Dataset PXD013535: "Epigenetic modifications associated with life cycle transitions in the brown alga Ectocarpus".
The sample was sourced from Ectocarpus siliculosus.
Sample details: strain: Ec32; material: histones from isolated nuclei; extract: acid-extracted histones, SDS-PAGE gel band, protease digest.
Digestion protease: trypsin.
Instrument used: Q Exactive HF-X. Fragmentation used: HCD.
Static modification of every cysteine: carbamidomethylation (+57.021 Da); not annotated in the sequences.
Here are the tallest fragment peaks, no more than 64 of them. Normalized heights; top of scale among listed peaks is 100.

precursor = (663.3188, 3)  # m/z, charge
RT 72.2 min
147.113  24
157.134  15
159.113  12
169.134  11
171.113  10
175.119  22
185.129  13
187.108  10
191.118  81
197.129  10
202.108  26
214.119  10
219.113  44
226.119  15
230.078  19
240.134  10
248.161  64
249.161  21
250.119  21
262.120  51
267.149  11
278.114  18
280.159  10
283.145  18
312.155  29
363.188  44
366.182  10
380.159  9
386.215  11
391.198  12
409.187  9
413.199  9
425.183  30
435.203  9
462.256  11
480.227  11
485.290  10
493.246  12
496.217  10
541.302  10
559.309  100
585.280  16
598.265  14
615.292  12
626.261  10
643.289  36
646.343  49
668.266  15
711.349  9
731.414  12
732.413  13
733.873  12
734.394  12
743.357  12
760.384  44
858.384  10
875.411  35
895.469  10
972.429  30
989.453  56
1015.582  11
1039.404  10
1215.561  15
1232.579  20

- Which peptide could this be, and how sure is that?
  AFFNYIGSVNDNSPVDTK
Confidence: 0.99

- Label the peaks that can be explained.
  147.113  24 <y1>
157.134  15 <unknown>
159.113  12 <internal-SV-CO>
169.134  11 <internal-PV-CO>
171.113  10 <internal-IG>
175.119  22 <unknown>
185.129  13 <unknown>
187.108  10 <internal-SV>
191.118  81 <a2>
197.129  10 <internal-PV>
202.108  26 <unknown>
214.119  10 <internal-VN>
219.113  44 <b2>
226.119  15 <unknown>
230.078  19 <internal-ND>
240.134  10 <unknown>
248.161  64 <y2>
249.161  21 <unknown>
250.119  21 <internal-NY-CO>
262.120  51 <internal-FN>
267.149  11 <unknown>
278.114  18 <internal-NY>
280.159  10 <y5 2+>
283.145  18 <unknown>
312.155  29 <internal-PVD>
363.188  44 <y3>
366.182  10 <b3>
380.159  9 <unknown>
386.215  11 <unknown>
391.198  12 <internal-NYI>
409.187  9 <internal-FFN>
413.199  9 <unknown>
425.183  30 <internal-FNY>
435.203  9 <unknown>
462.256  11 <y4>
480.227  11 <b4>
485.290  10 <unknown>
493.246  12 <unknown>
496.217  10 <unknown>
541.302  10 <y5-H2O>
559.309  100 <y5>
585.280  16 <unknown>
598.265  14 <unknown>
615.292  12 <a5>
626.261  10 <b5-NH3>
643.289  36 <b5>
646.343  49 <y6>
668.266  15 <unknown>
711.349  9 <unknown>
731.414  12 <unknown>
732.413  13 <unknown>
733.873  12 <unknown>
734.394  12 <unknown>
743.357  12 <y7-NH3>
760.384  44 <y7>
858.384  10 <y8-NH3>
875.411  35 <y8>
895.469  10 <unknown>
972.429  30 <y9-NH3>
989.453  56 <y9>
1015.582  11 <unknown>
1039.404  10 <unknown>
1215.561  15 <y12-NH3>
1232.579  20 <y12>

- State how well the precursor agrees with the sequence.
  theoretical_mz=663.3181; error=+1.1 ppm.